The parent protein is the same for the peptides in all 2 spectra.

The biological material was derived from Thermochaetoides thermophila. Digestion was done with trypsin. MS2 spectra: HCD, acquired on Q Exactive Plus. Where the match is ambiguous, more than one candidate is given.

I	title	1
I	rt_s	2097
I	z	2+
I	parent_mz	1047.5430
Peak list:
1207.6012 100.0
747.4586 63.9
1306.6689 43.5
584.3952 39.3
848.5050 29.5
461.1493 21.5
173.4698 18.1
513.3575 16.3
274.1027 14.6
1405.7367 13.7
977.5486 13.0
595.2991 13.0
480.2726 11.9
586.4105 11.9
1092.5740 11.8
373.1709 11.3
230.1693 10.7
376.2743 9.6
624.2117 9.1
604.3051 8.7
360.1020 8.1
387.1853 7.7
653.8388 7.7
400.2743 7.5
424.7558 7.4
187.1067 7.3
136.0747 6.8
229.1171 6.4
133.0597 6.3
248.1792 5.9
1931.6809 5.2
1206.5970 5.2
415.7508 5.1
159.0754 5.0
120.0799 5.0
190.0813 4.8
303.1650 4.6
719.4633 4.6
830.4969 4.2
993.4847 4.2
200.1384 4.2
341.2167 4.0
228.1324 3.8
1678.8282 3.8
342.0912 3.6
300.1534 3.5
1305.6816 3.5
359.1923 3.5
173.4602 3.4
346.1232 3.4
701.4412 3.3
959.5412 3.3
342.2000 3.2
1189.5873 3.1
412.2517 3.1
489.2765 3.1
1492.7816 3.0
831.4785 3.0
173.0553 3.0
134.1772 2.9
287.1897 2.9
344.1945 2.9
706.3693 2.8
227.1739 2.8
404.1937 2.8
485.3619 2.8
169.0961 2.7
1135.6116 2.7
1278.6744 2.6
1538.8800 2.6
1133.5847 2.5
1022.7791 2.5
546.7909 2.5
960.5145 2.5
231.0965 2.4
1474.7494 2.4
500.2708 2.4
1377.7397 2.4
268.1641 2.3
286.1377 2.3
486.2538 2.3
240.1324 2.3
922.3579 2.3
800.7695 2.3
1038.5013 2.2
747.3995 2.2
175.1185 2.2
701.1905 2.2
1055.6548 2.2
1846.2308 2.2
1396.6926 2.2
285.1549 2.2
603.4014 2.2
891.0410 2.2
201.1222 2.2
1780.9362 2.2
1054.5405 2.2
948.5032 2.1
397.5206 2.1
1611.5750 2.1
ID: [TMT6plex]-GILAYTEDDVVSADLLGN
Confidence: near certain
Ions assigned: b9 at 1207.6012 | b5 at 747.4586 | b10 at 1306.6689 | b4 at 584.3952 | b6 at 848.5050 | internal TEDD at 461.1493 | b3 at 513.3575 | internal SAD at 274.1027 | b11 at 1405.7367 | b7 at 977.5486 | b8 at 1092.5740 | internal VSAD at 373.1709 | whole tag at 230.1693 | internal EDD at 360.1020 | internal SADL at 387.1853 | b2 at 400.2743 | internal VS at 187.1067 | Y immonium at 136.0747 | internal DL at 229.1171 | y1 at 133.0597 | internal SA at 159.0754 | y2 at 190.0813 | y3 at 303.1650 | a5 at 719.4633 | b6-H2O at 830.4969 | b14 at 1678.8282 | internal EDD-H2O at 342.0912 | internal ADL at 300.1534 | internal TED at 346.1232 | b7-H2O at 959.5412 | internal DLL at 342.2000 | b9-H2O at 1189.5873 | b12 at 1492.7816 | y2-NH3 at 173.0553 | b1 at 287.1897 | internal IL at 227.1739 | a3 at 485.3619 | internal VS-H2O at 169.0961 | a10 at 1278.6744 | internal TE at 231.0965 | b12-H2O at 1474.7494 | a11 at 1377.7397 | y3-NH3 at 286.1377 | y3-H2O at 285.1549 | internal DL-CO at 201.1222

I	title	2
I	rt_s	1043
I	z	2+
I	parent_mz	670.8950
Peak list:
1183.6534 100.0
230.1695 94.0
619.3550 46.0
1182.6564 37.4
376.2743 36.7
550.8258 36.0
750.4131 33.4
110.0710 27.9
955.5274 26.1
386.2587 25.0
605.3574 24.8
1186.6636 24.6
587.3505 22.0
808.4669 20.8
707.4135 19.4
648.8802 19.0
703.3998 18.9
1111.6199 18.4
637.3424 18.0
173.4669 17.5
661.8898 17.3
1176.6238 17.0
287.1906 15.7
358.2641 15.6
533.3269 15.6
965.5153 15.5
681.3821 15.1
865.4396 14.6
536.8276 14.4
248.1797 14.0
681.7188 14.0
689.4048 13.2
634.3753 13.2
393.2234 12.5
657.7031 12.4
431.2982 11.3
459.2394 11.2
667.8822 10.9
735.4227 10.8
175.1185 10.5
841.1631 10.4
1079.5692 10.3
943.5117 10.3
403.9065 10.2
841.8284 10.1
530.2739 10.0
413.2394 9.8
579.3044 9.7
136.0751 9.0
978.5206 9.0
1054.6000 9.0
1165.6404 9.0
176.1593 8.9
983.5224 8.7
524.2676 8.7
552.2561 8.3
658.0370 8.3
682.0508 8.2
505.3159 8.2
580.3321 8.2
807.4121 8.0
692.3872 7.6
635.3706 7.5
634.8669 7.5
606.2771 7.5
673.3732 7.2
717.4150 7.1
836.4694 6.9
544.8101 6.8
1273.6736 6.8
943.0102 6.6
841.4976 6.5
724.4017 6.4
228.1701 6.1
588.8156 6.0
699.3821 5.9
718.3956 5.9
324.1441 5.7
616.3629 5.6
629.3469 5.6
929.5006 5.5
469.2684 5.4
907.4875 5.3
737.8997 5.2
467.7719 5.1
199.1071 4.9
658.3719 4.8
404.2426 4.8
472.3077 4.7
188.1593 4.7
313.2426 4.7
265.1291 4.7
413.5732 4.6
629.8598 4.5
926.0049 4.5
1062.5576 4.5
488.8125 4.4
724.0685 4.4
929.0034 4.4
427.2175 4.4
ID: [TMT6plex]-GVFTTTEK[TMT6plex]
Confidence: near certain
Ions assigned: whole tag at 230.1695 | y1 at 376.2743 | y6 at 955.5274 | b2 at 386.2587 | y5 at 808.4669 | y4 at 707.4135 | precursor-H2O++ at 661.8898 | b1 at 287.1906 | a2 at 358.2641 | b3 at 533.3269 | b7 at 965.5153 | y4-H2O at 689.4048 | b4 at 634.3753 | b5 at 735.4227 | y7 at 1054.6000 | y2 at 505.3159 | b5-H2O at 717.4150 | b6 at 836.4694 | b4-H2O at 616.3629

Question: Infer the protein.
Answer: Glyceraldehyde-3-phosphate dehydrogenase (CTHT_0004880, G0RXZ8, Chaetomium thermophilum).

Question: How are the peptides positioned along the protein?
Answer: GVFTTTEK (99-106), GILAYTEDDVVSADLLGN (271-288).

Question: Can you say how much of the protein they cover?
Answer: 26 out of 338 residues (8%).